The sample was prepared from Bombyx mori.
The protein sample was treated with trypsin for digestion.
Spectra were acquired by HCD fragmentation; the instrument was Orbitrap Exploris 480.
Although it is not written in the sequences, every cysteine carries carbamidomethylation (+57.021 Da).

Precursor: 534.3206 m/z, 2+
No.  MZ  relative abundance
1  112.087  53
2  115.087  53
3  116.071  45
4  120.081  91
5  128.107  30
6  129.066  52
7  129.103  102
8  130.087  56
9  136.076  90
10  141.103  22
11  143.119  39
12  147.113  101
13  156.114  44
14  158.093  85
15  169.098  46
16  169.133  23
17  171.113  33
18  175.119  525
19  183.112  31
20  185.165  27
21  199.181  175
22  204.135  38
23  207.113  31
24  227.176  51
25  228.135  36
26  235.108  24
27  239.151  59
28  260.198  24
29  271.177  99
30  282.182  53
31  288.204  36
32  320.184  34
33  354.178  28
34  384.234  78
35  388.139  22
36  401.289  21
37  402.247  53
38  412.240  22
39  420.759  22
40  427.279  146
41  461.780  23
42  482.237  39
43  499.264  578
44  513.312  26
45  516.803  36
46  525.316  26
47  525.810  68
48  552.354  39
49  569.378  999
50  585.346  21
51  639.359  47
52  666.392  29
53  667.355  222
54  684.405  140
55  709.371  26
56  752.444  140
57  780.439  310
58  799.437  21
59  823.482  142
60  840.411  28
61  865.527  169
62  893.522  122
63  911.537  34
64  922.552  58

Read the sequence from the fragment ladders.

Precursor neutral mass is 1066.627 Da (m/z 534.3206, charge state 2+).

Beginning at water plus a proton (19.018), read the y ions from the C-terminus:
y1 175.119: +156.101 = R
y2 288.204: +113.085 = L/I
y3 401.289: +113.085 = L/I
y5 569.378: +168.089 = a gap that fits A + P (order open)
y6 684.405: +115.027 = D
Last y -> MH+ (whole peptide): 383.23 = a gap that this step does not resolve

Series: b; read from: N-terminus; start: a proton (1.007):
b ion 129.066: +128.059 = a gap that fits Q, or A + G (order open)
b ion 228.135: +99.069 = V
b ion 384.234: +156.099 = R
b ion 499.264: +115.030 = D
b ion 667.355: +168.091 = a gap that fits A + P (order open)
b ion 780.439: +113.084 = L/I
b ion 893.522: +113.083 = L/I
Between the last b ion and the whole peptide (MH+ - H2O): 156.10 = R

Putting the steps together: <gap 128.059>VRD<gap 168.091>LLR. This is not a full sequence. L stands for leucine or isoleucine, which have the same mass.

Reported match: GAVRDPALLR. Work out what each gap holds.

GA weighs 128.059, for the gap of 128.059.
PA weighs 168.090, for the gap of 168.091.
Whole peptide: calculated 1066.625 Da, measured 1066.627.

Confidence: 99%
Fragment assignments: y5 = 569.38; b5 = 499.26; y1 = 175.12; b8 = 780.44; b7 = 667.36; int(LL-CO) = 199.18; a9 = 865.53; y7-NH3 = 823.48; a8 = 752.44; y6 = 684.41; b9 = 893.52; y2-NH3 = 271.18; y1-NH3 = 158.09; b4 = 384.23; prec-NH3^2 = 525.81; y8-NH3 = 922.55; int(PAL) = 282.18; R-NH3 immonium = 112.09; b2 = 129.07; int(LL) = 227.18; a7 = 639.36; int(PA) = 169.10; y5-NH3 = 552.35; b5-NH3 = 482.24; int(AV-CO) = 143.12; b3 = 228.14; y2 = 288.20; int(AV) = 171.11; y6-H2O = 666.39; prec-H2O^2 = 525.32; y8-NH3^2 = 461.78; y7-NH3^2 = 412.24; int(PA-CO) = 141.10; y7^2 = 420.76; y3 = 401.29